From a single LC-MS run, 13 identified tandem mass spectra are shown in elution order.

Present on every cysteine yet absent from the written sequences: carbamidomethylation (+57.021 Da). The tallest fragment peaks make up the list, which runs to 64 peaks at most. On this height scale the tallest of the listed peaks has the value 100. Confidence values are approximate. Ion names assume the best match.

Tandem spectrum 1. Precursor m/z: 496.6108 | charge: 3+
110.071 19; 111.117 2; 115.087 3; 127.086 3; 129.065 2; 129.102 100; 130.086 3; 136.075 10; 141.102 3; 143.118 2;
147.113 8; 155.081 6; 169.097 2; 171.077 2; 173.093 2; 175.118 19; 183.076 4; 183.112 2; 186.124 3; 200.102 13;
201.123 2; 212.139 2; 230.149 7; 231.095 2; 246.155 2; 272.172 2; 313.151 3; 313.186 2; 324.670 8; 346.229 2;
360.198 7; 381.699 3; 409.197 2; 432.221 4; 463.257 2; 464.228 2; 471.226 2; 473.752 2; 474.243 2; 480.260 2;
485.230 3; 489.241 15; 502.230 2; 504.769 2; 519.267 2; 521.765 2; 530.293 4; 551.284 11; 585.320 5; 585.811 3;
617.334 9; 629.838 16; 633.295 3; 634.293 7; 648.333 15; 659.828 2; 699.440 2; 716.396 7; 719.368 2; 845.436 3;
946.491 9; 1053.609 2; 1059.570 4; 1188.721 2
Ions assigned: y_1 at 175.12, y_4 at 360.20, y_5 at 489.24, y_6 at 617.33, y_7 at 716.40, y_8 at 845.44, y_9 at 946.49, y_9++ at 473.75, y_10 at 1059.57, y_10++ at 530.29, y_12++ at 629.84, b_2 at 230.15, y_5-H2O at 471.23, y_11-H2O++ at 585.32, y_11-NH3++ at 585.81, b_2-H2O at 212.14, b_6-H2O++ at 313.19
Best hit: TKAQITEVKEAGGR (secure, 99%)
Precursor error: +0.1 ppm
Share of listed intensity explained: 29%
Bond coverage: 9 of 13
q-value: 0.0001
Residues the ladder does not order: T1-K2, A3-Q4, A11-G13

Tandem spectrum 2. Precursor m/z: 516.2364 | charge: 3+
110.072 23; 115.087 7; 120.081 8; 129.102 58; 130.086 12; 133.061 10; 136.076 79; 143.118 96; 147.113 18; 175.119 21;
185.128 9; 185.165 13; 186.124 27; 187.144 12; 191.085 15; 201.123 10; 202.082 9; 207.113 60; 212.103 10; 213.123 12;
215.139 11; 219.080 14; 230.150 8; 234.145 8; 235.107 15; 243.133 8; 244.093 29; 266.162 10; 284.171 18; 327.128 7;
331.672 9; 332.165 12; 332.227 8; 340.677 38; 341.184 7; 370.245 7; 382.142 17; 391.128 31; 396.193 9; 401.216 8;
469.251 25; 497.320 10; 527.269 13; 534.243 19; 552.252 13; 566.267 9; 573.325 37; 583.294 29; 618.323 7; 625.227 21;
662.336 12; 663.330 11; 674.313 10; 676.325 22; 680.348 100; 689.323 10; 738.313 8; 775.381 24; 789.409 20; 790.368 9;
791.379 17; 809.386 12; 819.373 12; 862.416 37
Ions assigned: y_1 at 147.11, y_2 at 284.17, y_5 at 469.25, y_6 at 583.29, y_7 at 680.35, y_7++ at 340.68, y_8 at 809.39, b_2 at 235.11, b_3 at 382.14, b_6 at 625.23, b_7 at 738.31, y_1-H2O at 129.10, y_1-NH3 at 130.09, y_2-H2O at 266.16, y_6-NH3 at 566.27, y_7-NH3++ at 332.17, y_8-H2O at 791.38, y_8-H2O++ at 396.19, b_7-CH4SO at 674.31, a_2 at 207.11, internal M(ox)A-CO at 191.09, internal PN at 212.10, internal IE-CO at 215.14, internal M(ox)A at 219.08, internal IE at 243.13, internal AGD at 244.09, internal M(ox)AGD at 391.13, internal PNGGAH at 534.24, Imm-H at 110.07, Imm-Y at 136.08
Best hit: AYM(ox)AGDIEPNGGAHK (secure, 99%)
Precursor error: -0.5 ppm
Share of listed intensity explained: 58%
Bond coverage: 9 of 14
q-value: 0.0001
Residues the ladder does not order: A1-Y2, A4-D6, G11-A13

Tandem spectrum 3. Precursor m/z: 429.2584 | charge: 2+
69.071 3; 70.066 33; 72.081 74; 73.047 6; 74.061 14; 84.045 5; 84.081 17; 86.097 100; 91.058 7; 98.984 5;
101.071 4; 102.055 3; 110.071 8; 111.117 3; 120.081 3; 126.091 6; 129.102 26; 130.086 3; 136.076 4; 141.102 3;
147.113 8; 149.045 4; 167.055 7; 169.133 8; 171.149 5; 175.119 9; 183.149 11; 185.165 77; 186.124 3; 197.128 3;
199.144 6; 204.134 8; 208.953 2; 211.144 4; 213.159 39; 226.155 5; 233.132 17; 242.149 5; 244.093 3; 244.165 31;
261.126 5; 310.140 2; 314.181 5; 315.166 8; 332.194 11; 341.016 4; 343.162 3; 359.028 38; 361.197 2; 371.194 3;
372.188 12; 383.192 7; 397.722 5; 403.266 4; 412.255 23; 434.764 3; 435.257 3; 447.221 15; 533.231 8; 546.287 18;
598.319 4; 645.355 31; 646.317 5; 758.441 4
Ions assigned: y_1 at 147.11, y_2 at 204.13, y_3 at 332.19, y_4 at 447.22, y_5 at 546.29, y_6 at 645.36, y_7 at 758.44, b_2 at 213.16, y_1-H2O at 129.10, y_1-NH3 at 130.09, y_2-H2O at 186.12, y_3-H2O at 314.18, y_3-NH3 at 315.17, a_2 at 185.17, internal VV-CO at 171.15, internal VV at 199.14, internal DQ at 244.09, internal VDQ at 343.16, Imm-V at 72.08, Imm-Q-NH3 at 84.05, Imm-K-NH3 at 84.08, Imm-L/I at 86.10, Imm-Q at 101.07
Best hit: VLVVDQGK (secure, 99%)
Precursor error: +0.5 ppm
Share of listed intensity explained: 59%
Bond coverage: 7 of 7
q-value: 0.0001
Residues the ladder does not order: none

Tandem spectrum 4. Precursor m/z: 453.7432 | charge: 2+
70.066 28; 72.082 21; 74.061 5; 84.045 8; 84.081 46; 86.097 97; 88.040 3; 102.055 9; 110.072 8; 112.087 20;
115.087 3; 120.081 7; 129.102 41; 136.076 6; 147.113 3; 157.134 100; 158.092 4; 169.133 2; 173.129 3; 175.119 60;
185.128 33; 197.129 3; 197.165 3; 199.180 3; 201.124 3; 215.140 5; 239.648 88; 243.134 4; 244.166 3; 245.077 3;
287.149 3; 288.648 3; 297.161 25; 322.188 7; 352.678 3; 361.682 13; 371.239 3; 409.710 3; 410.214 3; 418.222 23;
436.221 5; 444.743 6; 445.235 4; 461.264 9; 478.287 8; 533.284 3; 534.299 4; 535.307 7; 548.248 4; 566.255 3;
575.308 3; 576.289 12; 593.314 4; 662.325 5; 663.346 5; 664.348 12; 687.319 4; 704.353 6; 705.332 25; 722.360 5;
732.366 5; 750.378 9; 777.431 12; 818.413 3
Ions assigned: y_1 at 175.12, y_3 at 478.29, y_4 at 593.31, y_4++ at 297.16, y_5 at 722.36, y_5++ at 361.68, y_6++ at 418.22, b_2 at 185.13, b_6 at 732.37, y_1-NH3 at 158.09, y_3-NH3 at 461.26, y_4-H2O at 575.31, y_4-NH3 at 576.29, y_4-NH3++ at 288.65, y_5-H2O at 704.35, y_5-NH3 at 705.33, y_5-H2O++ at 352.68, y_6-NH3 at 818.41, y_6-NH3++ at 409.71, a_2 at 157.13, internal LE-CO at 215.14, internal LE at 243.13, internal ED at 245.08, internal EDFR at 548.25, Imm-E-H2O at 84.05, Imm-L/I at 86.10, Imm-D at 88.04, Imm-E at 102.06, Imm-R-NH3 at 112.09, Imm-F at 120.08, y_6-NH3++ iso1 at 410.21
Best hit: ALEDFRR (secure, 99%)
Precursor error: -0.1 ppm
Share of listed intensity explained: 59%
Bond coverage: 5 of 6
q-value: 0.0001
Residues the ladder does not order: F5-R6

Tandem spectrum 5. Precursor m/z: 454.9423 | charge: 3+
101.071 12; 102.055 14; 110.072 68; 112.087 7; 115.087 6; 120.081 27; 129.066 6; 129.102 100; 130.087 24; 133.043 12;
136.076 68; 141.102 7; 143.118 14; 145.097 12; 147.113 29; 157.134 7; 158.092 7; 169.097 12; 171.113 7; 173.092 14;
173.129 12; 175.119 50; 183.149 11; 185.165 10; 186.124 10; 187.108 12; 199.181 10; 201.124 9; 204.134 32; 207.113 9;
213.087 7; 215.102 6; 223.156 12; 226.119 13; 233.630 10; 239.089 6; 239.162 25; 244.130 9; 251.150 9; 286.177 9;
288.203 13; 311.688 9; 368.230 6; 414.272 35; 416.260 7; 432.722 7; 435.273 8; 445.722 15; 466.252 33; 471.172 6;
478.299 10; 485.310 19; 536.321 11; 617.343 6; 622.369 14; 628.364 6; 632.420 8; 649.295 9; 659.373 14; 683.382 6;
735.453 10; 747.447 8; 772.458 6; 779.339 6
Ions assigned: y_1 at 147.11, y_2 at 204.13, y_4 at 414.27, y_5 at 485.31, y_6 at 622.37, y_6++ at 311.69, y_7 at 735.45, y_7++ at 368.23, b_2 at 215.10, b_6 at 628.36, y_1-H2O at 129.10, y_1-NH3 at 130.09, y_2-H2O at 186.12, y_8-NH3++ at 416.26, a_2 at 187.11, internal TAI at 286.18, internal AIIH at 435.27, Imm-H at 110.07
Best hit: VDKTAIIHAPIGK (secure, 99%)
Precursor error: +1.5 ppm
Share of listed intensity explained: 41%
Bond coverage: 7 of 12
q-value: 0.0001
Residues the ladder does not order: V1-D2, K3-I6, P10-I11

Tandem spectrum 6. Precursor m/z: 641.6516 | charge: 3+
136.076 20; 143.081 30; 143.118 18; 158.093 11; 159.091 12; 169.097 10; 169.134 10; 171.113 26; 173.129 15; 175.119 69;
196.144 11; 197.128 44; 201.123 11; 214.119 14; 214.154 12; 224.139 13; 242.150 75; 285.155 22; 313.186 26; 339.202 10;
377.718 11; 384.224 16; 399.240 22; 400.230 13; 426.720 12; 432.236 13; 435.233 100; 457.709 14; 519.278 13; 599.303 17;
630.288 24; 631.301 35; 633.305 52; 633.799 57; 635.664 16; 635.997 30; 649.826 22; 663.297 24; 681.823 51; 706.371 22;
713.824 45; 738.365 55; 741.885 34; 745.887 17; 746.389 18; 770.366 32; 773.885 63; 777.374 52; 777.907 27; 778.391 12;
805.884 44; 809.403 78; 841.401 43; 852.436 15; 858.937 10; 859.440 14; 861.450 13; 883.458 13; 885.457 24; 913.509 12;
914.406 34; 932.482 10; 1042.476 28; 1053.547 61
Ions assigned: y_1 at 175.12, y_11++ at 663.30, y_12++ at 713.82, y_13++ at 770.37, y_14++ at 805.88, y_15++ at 841.40, b_2 at 143.08, b_3 at 242.15, b_4 at 313.19, b_5 at 384.22, y_1-NH3 at 158.09, y_11-CH4SO++ at 631.30, y_12-CH4SO++ at 681.82, y_13-CH4SO++ at 738.37, y_14-CH4SO++ at 773.89, y_15-CH4SO++ at 809.40, b_3-H2O at 224.14, a_3 at 214.15
Best hit: AAVAALTGSQEAVEM(ox)M(ox)RR (probable, 90%)
Precursor error: -1.0 ppm
Share of listed intensity explained: 41%
Bond coverage: 7 of 17
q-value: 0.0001
Residues the ladder does not order: G8-R17

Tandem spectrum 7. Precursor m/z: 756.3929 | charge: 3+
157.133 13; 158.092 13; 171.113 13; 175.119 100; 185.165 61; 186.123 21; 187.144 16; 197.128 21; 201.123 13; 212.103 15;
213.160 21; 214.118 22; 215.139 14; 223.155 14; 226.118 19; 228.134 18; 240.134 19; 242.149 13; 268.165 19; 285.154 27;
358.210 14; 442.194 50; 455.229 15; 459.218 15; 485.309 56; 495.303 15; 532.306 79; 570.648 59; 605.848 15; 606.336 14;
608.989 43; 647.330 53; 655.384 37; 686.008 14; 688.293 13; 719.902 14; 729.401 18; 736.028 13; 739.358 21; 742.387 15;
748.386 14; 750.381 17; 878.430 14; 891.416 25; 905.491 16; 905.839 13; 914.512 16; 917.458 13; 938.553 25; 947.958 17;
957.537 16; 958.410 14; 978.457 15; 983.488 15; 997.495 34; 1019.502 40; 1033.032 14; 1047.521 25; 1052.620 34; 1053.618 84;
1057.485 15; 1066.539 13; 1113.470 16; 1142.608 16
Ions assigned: y_1 at 175.12, y_9 at 957.54, y_11++ at 605.85, y_12++ at 655.38, y_13++ at 719.90, y_17+++ at 647.33, b_2 at 213.16, b_8 at 958.41, b_9 at 1057.49, b_16++ at 891.42, b_17++ at 947.96, b_18++ at 997.50, y_1-NH3 at 158.09, y_18-NH3++ at 1019.50, a_2 at 185.17, precursor-H2O+++ at 750.38
Best hit: LVDDDDREVPRGEVGELVVR (probable, 90%)
Precursor error: +0.7 ppm
Share of listed intensity explained: 31%
Bond coverage: 10 of 19
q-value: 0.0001
Residues the ladder does not order: L1-V2, D4-R7, P10-R11, G12-E16

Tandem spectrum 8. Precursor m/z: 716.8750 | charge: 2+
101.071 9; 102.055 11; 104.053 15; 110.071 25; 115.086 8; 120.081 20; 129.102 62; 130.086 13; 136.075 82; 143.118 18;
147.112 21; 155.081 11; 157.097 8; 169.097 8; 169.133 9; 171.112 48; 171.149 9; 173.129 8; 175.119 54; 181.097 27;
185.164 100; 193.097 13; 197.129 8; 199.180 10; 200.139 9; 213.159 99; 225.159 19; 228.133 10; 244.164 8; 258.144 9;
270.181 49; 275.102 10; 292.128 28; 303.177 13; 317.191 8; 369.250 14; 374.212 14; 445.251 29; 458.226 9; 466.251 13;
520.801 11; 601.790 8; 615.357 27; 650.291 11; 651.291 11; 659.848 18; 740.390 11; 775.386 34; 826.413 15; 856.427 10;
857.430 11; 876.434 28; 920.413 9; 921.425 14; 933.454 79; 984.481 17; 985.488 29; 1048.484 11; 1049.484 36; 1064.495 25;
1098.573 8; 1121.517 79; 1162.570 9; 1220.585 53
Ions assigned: y_1 at 175.12, y_3 at 303.18, y_4 at 374.21, y_5 at 445.25, y_7 at 615.36, y_8 at 775.39, y_9 at 876.43, y_10 at 933.45, y_11 at 1064.50, y_12 at 1121.52, y_13 at 1220.59, b_2 at 213.16, b_4 at 369.25, y_10-H2O++ at 458.23, y_13-H2O++ at 601.79, a_2 at 185.16, internal VG-CO at 129.10, internal GI-CO at 143.12, internal VG at 157.10, internal GI at 171.11, Imm-M at 104.05
Best hit: IVVGMGTCGIAAGAR (secure, 99%)
Precursor error: +2.0 ppm
Share of listed intensity explained: 54%
Bond coverage: 11 of 14
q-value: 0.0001
Residues the ladder does not order: I1-V2, G9-I10, G13-A14

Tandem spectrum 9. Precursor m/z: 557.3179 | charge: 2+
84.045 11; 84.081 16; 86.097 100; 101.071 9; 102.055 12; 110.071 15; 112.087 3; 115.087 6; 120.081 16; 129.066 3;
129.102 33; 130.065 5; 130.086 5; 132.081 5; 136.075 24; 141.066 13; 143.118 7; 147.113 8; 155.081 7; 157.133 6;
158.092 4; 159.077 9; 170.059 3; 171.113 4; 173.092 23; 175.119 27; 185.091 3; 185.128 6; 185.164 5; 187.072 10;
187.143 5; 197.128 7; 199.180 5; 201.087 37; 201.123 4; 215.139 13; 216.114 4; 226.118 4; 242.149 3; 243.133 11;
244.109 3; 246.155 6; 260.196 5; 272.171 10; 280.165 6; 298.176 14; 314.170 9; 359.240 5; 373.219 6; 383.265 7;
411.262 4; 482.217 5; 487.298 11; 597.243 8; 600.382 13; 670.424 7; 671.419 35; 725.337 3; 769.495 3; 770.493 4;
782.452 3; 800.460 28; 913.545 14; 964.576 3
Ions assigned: y_1 at 175.12, y_2 at 246.16, y_3 at 359.24, y_4 at 487.30, y_5 at 600.38, y_6 at 671.42, y_7 at 800.46, y_8 at 913.55, b_2 at 201.09, b_3 at 314.17, y_1-NH3 at 158.09, y_7-H2O at 782.45, a_2 at 173.09, internal AL-CO at 157.13, internal AL at 185.13, internal EI-CO at 215.14, internal LQ at 242.15, internal EI at 243.13, Imm-E-H2O at 84.05, Imm-L/I at 86.10, Imm-Q at 101.07, Imm-E at 102.06, Imm-R-NH3 at 112.09
Best hit: AEIEALQLAR (secure, 99%)
Precursor error: +2.0 ppm
Share of listed intensity explained: 55%
Bond coverage: 8 of 9
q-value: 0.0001
Residues the ladder does not order: A1-E2

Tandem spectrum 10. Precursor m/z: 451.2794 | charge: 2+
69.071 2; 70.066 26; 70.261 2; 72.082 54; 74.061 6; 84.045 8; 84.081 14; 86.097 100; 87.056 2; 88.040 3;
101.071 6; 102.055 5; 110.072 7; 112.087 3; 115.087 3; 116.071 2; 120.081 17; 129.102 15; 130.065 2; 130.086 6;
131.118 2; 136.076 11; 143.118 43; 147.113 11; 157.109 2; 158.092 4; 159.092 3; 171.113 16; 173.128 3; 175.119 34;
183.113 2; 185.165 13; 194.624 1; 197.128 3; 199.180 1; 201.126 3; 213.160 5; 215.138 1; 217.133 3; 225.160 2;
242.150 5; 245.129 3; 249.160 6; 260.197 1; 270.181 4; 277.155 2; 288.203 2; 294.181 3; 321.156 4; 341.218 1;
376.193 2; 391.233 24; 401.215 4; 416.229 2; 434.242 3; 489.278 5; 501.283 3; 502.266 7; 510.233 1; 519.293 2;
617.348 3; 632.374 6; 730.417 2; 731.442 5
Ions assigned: y_1 at 147.11, y_2 at 294.18, y_3 at 391.23, y_4 at 519.29, y_5 at 632.37, y_6 at 731.44, b_2 at 171.11, b_3 at 270.18, y_1-H2O at 129.10, y_1-NH3 at 130.09, y_2-NH3 at 277.16, y_4-H2O at 501.28, y_4-NH3 at 502.27, a_2 at 143.12, internal LV-CO at 185.17, internal LV at 213.16, internal PF-CO at 217.13, internal IQ at 242.15, internal PF at 245.13, internal VIQ at 341.22, Imm-P at 70.07, Imm-V at 72.08, Imm-Q-NH3 at 84.05, Imm-K-NH3 at 84.08, Imm-L/I at 86.10, Imm-Q at 101.07, Imm-F at 120.08
Best hit: GLVIQPFK (secure, 99%)
Precursor error: +1.1 ppm
Share of listed intensity explained: 73%
Bond coverage: 6 of 7
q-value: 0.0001
Residues the ladder does not order: G1-L2

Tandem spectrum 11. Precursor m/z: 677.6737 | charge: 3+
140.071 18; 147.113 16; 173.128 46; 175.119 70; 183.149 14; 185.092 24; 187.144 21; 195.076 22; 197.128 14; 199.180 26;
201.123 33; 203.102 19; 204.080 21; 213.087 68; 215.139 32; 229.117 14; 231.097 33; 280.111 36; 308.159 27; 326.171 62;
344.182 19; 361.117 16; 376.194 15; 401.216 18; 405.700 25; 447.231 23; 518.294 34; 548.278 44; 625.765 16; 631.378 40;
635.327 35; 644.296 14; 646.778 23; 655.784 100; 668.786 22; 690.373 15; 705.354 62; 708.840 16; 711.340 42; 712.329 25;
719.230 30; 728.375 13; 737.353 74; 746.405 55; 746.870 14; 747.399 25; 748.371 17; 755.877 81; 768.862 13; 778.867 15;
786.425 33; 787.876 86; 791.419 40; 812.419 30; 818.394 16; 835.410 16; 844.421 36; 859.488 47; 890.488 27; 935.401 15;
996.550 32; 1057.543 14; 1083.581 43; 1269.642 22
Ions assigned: y_1 at 175.12, y_4 at 518.29, y_5 at 631.38, y_6 at 746.41, y_7 at 859.49, y_8 at 996.55, y_9 at 1083.58, y_11 at 1269.64, y_11++ at 635.33, y_12++ at 708.84, y_13++ at 737.35, y_14++ at 787.88, y_15++ at 844.42, b_2 at 231.10, b_3 at 344.18, y_13-CH4SO++ at 705.35, y_14-CH4SO++ at 755.88, y_14-H2O++ at 778.87, y_15-CH4SO++ at 812.42, y_15-H2O++ at 835.41, b_2-H2O at 213.09, b_3-H2O at 326.17, a_2 at 203.10, internal TI-CO at 187.14, internal TI-H2O at 197.13, internal LD-CO at 201.12, internal TI at 215.14, internal LD at 229.12
Best hit: ETILTGM(ox)GESHLDITLER (secure, 99%)
Precursor error: +0.1 ppm
Share of listed intensity explained: 55%
Bond coverage: 13 of 17
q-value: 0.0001
Residues the ladder does not order: E1-T2, G8-E9, T15-E17

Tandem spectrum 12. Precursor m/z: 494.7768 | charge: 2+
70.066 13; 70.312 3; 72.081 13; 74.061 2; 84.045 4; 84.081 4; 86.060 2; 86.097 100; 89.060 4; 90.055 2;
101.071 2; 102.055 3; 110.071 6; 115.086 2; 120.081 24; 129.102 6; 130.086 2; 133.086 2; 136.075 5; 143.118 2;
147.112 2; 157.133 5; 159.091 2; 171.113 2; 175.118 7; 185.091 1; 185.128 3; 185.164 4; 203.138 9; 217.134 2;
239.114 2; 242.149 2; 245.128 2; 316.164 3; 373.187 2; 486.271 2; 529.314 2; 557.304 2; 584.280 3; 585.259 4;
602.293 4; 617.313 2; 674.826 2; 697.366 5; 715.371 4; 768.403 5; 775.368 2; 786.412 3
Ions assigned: y_1 at 90.06, y_2 at 203.14, b_6 at 602.29, b_7 at 715.37, b_8 at 786.41, y_2-H2O at 185.13, b_6-H2O at 584.28, b_6-NH3 at 585.26, b_7-H2O at 697.37, b_8-H2O at 768.40, a_1 at 101.07, internal GL-CO at 143.12, internal GL at 171.11, internal PF-CO at 217.13, internal AGL at 242.15, internal PF at 245.13, internal PFA at 316.16, internal PFAG at 373.19, internal PFAGL at 486.27, internal PFAGLA at 557.30, Imm-P at 70.07, Imm-T at 74.06, Imm-Q-NH3 at 84.05, Imm-L/I at 86.10, Imm-F at 120.08
Best hit: QTPFAGLALA (probable, 90%)
Precursor error: +0.1 ppm
Share of listed intensity explained: 72%
Bond coverage: 4 of 9
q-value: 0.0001
Residues the ladder does not order: Q1-G6

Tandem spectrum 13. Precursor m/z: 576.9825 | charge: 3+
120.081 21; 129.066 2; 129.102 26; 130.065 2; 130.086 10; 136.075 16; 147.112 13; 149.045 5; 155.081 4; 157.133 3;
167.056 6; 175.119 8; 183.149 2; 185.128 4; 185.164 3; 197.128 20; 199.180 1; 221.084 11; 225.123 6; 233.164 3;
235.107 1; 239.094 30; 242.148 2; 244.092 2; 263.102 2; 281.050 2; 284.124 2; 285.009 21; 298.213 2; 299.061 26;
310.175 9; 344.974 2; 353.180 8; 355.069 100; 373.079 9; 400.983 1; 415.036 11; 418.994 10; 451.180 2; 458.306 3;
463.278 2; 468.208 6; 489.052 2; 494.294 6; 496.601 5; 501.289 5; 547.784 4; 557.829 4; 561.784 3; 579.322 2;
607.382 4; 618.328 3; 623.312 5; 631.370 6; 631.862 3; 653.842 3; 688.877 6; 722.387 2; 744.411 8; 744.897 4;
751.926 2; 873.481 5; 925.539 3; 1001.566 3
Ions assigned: y_1 at 147.11, y_2 at 310.18, y_4 at 494.29, y_5 at 607.38, y_7 at 873.48, y_8 at 1001.57, y_8++ at 501.29, y_9++ at 557.83, y_10++ at 631.37, y_11++ at 688.88, b_2 at 225.12, b_3 at 353.18, b_4 at 468.21, b_9++ at 561.78, b_10++ at 618.33, b_11++ at 653.84, y_1-H2O at 129.10, y_1-NH3 at 130.09, y_12-NH3++ at 744.41, b_4-NH3 at 451.18, a_2 at 197.13, internal LAL at 298.21, Imm-F at 120.08, Imm-Y at 136.08
Best hit: (pyro)-QLQDFLKEHLALYK (secure, 99%)
Precursor error: +0.6 ppm
Share of listed intensity explained: 38%
Bond coverage: 11 of 13
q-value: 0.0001
Residues the ladder does not order: Q1-L2, E8-H9

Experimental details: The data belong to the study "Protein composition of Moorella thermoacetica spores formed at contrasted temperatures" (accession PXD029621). The sample analysed here came from Moorella thermoacetica ATCC 39073. Experimental condition: strain: ATCC 39073; material: spores; treatment: sporulation at 55 °C; medium: meat liver agar; extract: total spore protein extract. Protease: trypsin. MS instrument: Exactive Plus | fragmentation: HCD.